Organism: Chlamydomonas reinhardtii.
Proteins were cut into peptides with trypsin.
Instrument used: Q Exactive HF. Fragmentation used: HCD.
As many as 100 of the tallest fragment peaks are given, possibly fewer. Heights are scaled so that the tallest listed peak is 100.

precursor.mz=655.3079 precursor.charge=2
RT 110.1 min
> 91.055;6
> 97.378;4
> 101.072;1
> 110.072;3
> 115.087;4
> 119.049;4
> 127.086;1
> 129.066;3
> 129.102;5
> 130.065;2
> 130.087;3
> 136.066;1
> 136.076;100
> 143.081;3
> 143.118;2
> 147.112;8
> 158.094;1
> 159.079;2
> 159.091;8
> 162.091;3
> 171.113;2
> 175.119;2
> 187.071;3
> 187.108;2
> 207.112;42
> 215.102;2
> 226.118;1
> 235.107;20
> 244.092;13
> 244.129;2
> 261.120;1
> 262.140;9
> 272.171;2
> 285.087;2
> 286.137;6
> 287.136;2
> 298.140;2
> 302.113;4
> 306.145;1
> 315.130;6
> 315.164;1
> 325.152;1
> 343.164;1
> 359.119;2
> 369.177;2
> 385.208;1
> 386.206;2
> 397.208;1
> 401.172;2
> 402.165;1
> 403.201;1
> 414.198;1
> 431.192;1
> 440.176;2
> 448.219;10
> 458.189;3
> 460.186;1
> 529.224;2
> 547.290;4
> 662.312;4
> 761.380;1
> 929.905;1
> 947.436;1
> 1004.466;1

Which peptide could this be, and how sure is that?
YAAGDAVDVWDK
Confidence: near certain, 99%

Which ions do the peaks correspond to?
101.072 -> internal AG-CO, 115.087 -> internal AA-CO, 129.066 -> internal AG, 129.102 -> y1-H2O, 130.087 -> y1-NH3, 136.076 -> imm. Y, 143.081 -> internal AA, 143.118 -> internal AV-CO, 147.112 -> y1, 159.091 -> imm. W, 171.113 -> internal AV, 187.071 -> internal DA, 187.108 -> internal VD-CO, 207.112 -> a2, 215.102 -> internal VD, 235.107 -> b2, 244.092 -> internal AGD, 244.129 -> y2-H2O, 262.140 -> y2, 286.137 -> internal DAV, 302.113 -> internal WD, 306.145 -> b3, 315.130 -> internal AAGD, 385.208 -> internal AVDV, 431.192 -> y3-NH3, 448.219 -> y3, 460.186 -> b5-H2O, 547.290 -> y4, 662.312 -> y5, 761.380 -> y6, 947.436 -> y8, 1004.466 -> y9

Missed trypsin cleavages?
No site was missed.

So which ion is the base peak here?
m/z 136.076 is identified as imm. Y, representing the immonium ion of tyrosine.

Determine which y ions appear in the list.
y1, y2, y3, y4, y5, y6, y8 and y9.

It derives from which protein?
Uncharacterized protein (CHLRE_09g392867v5, A0A2K3DCH9), residues 2684 to 2695; it is shared, with other genes numbering 1.